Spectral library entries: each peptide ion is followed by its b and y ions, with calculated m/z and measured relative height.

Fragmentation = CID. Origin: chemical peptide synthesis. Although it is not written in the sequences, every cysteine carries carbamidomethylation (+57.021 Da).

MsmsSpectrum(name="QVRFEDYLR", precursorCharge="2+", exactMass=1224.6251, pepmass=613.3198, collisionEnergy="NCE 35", peaks=[(175.119,3.3,"y(1)"),(228.134,0.4,"b(2)"),(266.156,0.1,"b(4)^2+"),(283.650,0.1,"y(4)^2+"),(288.203,1.4,"y(2)"),(384.235,2.1,"b(3)"),(388.190,0.5,"b(6)^2+"),(421.706,0.1,"y(6)^2+"),(451.266,100.0,"y(3)"),(469.722,0.8,"b(7)^2+"),(499.756,2.8,"y(7)^2+"),(526.264,0.9,"b(8)^2+"),(531.304,1.6,"b(4)"),(549.291,2.5,"y(8)^2+"),(566.293,11.5,"y(4)"),(660.346,9.5,"b(5)"),(695.336,4.0,"y(5)"),(775.373,93.8,"b(6)"),(842.404,9.6,"y(6)"),(938.437,6.4,"b(7)"),(998.505,0.3,"y(7)"),(1051.521,13.0,"b(8)"),(1097.574,0.1,"y(8)")])

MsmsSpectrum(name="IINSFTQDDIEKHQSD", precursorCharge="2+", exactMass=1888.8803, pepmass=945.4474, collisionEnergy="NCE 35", peaks=[(341.218,3.8,"b(3)"),(349.135,8.0,"y(3)"),(428.250,4.4,"b(4)"),(486.194,22.8,"y(4)"),(486.225,22.8,"y(8)^2+"),(575.319,5.3,"b(5)"),(614.289,36.6,"y(5)"),(658.292,10.0,"y(11)^2+"),(676.366,7.1,"b(6)"),(731.826,5.0,"y(12)^2+"),(743.332,23.8,"y(6)"),(771.383,8.0,"b(13)^2+"),(775.342,23.2,"y(13)^2+"),(804.425,7.3,"b(7)"),(832.363,69.5,"y(14)^2+"),(835.413,100.0,"b(14)^2+"),(856.416,37.1,"y(7)"),(878.929,49.6,"b(15)^2+"),(888.905,20.6,"y(15)^2+"),(919.452,28.6,"b(8)"),(971.443,30.3,"y(8)"),(1034.479,17.0,"b(9)"),(1086.470,21.8,"y(9)"),(1147.563,9.3,"b(10)"),(1214.528,9.1,"y(10)"),(1276.606,10.9,"b(11)"),(1315.576,42.3,"y(11)"),(1404.701,4.9,"b(12)"),(1462.645,9.8,"y(12)"),(1541.759,1.8,"b(13)"),(1549.677,6.7,"y(13)"),(1663.719,5.6,"y(14)"),(1669.818,0.3,"b(14)"),(1776.803,0.1,"y(15)")])

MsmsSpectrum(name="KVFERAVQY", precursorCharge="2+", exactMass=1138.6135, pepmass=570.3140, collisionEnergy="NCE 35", peaks=[(182.081,5.5,"y(1)"),(228.171,8.4,"b(2)"),(252.644,0.1,"b(4)^2+"),(310.140,13.6,"y(2)"),(330.695,0.4,"b(5)^2+"),(366.214,3.5,"b(6)^2+"),(375.239,3.3,"b(3)"),(409.208,2.8,"y(3)"),(415.748,5.2,"b(7)^2+"),(456.732,2.9,"y(7)^2+"),(479.777,100.0,"b(8)^2+"),(480.245,23.9,"y(4)"),(504.282,4.4,"b(4)"),(506.267,0.7,"y(8)^2+"),(636.346,13.9,"y(5)"),(660.383,5.4,"b(5)"),(731.420,20.2,"b(6)"),(765.389,13.4,"y(6)"),(830.488,53.0,"b(7)"),(912.457,90.5,"y(7)"),(958.547,5.6,"b(8)"),(1011.526,56.7,"y(8)")])

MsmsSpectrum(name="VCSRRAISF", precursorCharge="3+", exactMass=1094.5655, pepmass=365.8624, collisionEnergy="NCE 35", peaks=[(166.086,23.2,"y(1)"),(252.123,0.5,"b(4)^2+"),(253.118,6.8,"y(2)"),(260.106,4.0,"b(2)"),(297.174,0.1,"y(5)^2+"),(330.174,2.3,"b(5)^2+"),(347.138,1.8,"b(3)"),(365.693,0.1,"b(6)^2+"),(375.224,0.4,"y(6)^2+"),(418.741,27.3,"y(7)^2+"),(422.235,17.7,"b(7)^2+"),(437.239,0.4,"y(4)"),(465.751,100.0,"b(8)^2+"),(498.756,88.0,"y(8)^2+"),(503.239,0.2,"b(4)"),(593.341,0.2,"y(5)"),(659.341,0.1,"b(5)"),(730.378,0.1,"b(6)")])